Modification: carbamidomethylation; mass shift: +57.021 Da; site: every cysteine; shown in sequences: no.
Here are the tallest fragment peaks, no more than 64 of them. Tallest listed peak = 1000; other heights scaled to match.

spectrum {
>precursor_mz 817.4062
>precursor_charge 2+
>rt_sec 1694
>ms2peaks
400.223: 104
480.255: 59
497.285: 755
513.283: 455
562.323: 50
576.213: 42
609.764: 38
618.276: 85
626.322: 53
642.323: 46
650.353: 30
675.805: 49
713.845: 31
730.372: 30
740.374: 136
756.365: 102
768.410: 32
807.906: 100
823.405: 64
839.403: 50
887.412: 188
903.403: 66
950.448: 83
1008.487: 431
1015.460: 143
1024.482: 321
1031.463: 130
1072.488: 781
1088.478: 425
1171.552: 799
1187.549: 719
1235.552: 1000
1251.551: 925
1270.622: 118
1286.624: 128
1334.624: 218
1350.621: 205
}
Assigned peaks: none made
Candidate sequences: unidentified
Observed mass: 1632.798 Da

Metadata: Sample organism: Arabidopsis thaliana. Experimental condition: strain: Col-0; time: 2.5 weeks growth; medium: soil, 16 hour photoperiod. The sample was digested using trypsin. Instrument: Q Exactive.